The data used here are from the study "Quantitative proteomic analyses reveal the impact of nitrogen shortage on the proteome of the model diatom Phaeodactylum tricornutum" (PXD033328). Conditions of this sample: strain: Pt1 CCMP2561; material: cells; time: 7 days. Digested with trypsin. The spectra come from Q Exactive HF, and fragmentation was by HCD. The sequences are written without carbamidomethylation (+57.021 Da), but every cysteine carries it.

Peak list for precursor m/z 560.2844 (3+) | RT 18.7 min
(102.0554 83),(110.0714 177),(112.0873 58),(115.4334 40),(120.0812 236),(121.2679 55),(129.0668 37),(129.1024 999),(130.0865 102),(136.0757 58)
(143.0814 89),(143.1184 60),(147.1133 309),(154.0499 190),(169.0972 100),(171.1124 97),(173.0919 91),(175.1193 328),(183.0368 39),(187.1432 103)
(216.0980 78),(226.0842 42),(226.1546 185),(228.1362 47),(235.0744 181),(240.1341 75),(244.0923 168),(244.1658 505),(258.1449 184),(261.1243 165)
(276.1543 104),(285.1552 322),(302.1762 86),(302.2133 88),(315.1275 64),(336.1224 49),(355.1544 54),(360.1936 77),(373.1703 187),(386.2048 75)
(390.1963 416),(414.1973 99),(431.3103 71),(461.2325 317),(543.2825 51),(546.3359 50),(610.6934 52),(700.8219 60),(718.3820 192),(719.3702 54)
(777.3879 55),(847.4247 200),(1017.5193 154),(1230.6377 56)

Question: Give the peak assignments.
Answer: [(102.0554, "immonium E"), (112.0873, "immonium R-NH3"), (175.1193, "y1"), (235.0744, "b2"), (336.1224, "b3"), (431.3103, "y3"), (546.3359, "y4"), (718.3820, "y6"), (847.4247, "y7"), (1017.5193, "y9"), (1230.6377, "y12")]

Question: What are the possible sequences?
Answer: SM(ox)TLGGVGLEGDDKKR
Conf.: 0.99